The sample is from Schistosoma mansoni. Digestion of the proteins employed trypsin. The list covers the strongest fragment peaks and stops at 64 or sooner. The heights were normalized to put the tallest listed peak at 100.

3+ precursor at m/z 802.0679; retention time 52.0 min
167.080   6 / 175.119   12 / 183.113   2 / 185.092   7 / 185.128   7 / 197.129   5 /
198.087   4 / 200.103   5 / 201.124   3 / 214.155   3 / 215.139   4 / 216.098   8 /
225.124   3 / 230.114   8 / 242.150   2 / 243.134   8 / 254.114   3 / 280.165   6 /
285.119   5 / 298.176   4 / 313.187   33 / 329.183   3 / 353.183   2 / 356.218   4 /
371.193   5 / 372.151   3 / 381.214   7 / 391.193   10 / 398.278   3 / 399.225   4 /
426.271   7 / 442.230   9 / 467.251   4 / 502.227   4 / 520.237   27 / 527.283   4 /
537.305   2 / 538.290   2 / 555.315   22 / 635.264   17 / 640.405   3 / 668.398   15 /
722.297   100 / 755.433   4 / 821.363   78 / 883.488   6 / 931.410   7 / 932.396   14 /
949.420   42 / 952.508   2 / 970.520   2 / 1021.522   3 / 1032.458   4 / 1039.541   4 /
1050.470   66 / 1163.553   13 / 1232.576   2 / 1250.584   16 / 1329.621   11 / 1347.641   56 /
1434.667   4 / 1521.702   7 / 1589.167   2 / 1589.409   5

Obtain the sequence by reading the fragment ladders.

Precursor (3+) at m/z 802.0679: neutral mass 2403.182 Da.

Stepping through the y ions from the C-terminus, beginning from water plus a proton (19.018):
y1 175.119: +156.101 = R
y3 391.193: +216.074 = possibly D + T, or E + S
y4 520.237: +129.044 = E
y5 635.264: +115.027 = D
y6 722.297: +87.033 = S
y7 821.363: +99.066 = V
y8 949.420: +128.057 = Q
y9 1050.470: +101.050 = T
y10 1163.553: +113.083 = L/I
y11 1250.584: +87.031 = S
y12 1347.641: +97.057 = P
y13 1434.667: +87.026 = S
y14 1521.702: +87.035 = S
Last y -> MH+ (whole peptide): 882.49 = residues left unassigned

b ladder as read from the N-terminus, with a proton (1.007) as the base:
b2 185.128: +184.121 = possibly A + L/I
b3 313.187: +128.059 = Q
b4 426.271: +113.084 = L/I
b5 555.315: +129.044 = E
b6 668.398: +113.083 = L/I
b7 755.433: +87.035 = S
b8 883.488: +128.055 = Q
b9 970.520: +87.032 = S

These steps get as far as [gap 184.121]QLELSQSSPSLTQVSDE[gap 216.074]R, leaving the gaps open. Leu and Ile weigh the same, so both are written L.

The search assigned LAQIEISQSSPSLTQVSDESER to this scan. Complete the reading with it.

The gap of 184.121 is LA, calculated 184.121.
The gap of 216.074 is SE, calculated 216.075.
Whole peptide: calculated 2403.177 Da, measured 2403.182.

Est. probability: 99%
Assignments: 175.119 is y1 +R, 391.193 is y3 +SE, 520.237 is y4 +E, 635.264 is y5 +D, 722.297 is y6 +S, 821.363 is y7 +V, 949.420 is y8 +Q, 1050.470 is y9 +T, 1163.553 is y10 +L, 1250.584 is y11 +S, 1347.641 is y12 +P, 1434.667 is y13 +S, 1521.702 is y14 +S, 185.128 is b2 +LA, 313.187 is b3 +Q, 426.271 is b4 +I, 555.315 is b5 +E, 668.398 is b6 +I, 755.433 is b7 +S, 883.488 is b8 +Q, 970.520 is b9 +S, 502.227 is y4-H2O, 931.410 is y8-H2O, 932.396 is y8-NH3, 1032.458 is y9-H2O, 1232.576 is y11-H2O, 1329.621 is y12-H2O, 537.305 is b5-H2O, 538.290 is b5-NH3, 952.508 is b9-H2O, 1039.541 is b10-H2O, 398.278 is a4, 640.405 is a6, 167.080 is int. SP-H2O, 183.113 is int. IS-H2O, 185.092 is int. SP, 197.129 is int. LT-H2O, 198.087 is int. SQ-H2O, 200.103 is int. AQ, 201.124 is int. IS, 214.155 is int. QI-CO, 215.139 is int. LT, 216.098 is int. SQ, 225.124 is int. IE-H2O, 230.114 is int. TQ, 242.150 is int. QI, 243.134 is int. IE, 280.165 is int. PSL-H2O, 298.176 is int. PSL, 329.183 is int. ISQ, 353.183 is int. QIE-H2O, 356.218 is int. IEI, 371.193 is int. QIE, 399.225 is int. PSLT, 442.230 is int. AQIE, 527.283 is int. PSLTQ